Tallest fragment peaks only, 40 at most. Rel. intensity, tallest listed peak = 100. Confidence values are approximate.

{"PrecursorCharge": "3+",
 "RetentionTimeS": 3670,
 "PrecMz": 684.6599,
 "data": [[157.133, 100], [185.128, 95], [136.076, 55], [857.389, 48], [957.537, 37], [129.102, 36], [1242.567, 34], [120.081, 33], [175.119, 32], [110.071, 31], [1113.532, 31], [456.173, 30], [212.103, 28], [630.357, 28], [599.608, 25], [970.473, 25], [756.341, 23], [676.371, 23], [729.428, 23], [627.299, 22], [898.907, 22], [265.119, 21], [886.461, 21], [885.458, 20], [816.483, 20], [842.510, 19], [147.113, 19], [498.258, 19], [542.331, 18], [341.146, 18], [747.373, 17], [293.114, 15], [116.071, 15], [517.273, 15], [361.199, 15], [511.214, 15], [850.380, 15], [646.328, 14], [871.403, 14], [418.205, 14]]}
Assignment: ALAPNEDVEE(me)LTEEHWR - 85%
PTMs: methylation on E10
Calculated monoisotopic mass: 2050.9596 Da
Precursor error: -0.8 ppm
Matched intensity: 55%
Cleavages seen: 12 of 16
Order not fixed by the main ion series: A1-L2, N5-V8
Annotation: 157.133 [a2]; 185.128 [b2]; 857.389 [y6]; 1242.567 [y9]; 175.119 [y1]; 110.071 [imm. H]; 1113.532 [y8]; 456.173 [internal PNED]; 212.103 [internal PN]; 599.608 [y14+++]; 970.473 [y7]; 756.341 [y5]; 627.299 [y4]; 898.907 [y14++]; 498.258 [y3]; 341.146 [internal PNE]; 361.199 [y2]; 850.380 [y13++]

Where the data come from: Digestion was done with trypsin. The instrument in this experiment was Orbitrap Exploris 480; ions were fragmented by HCD.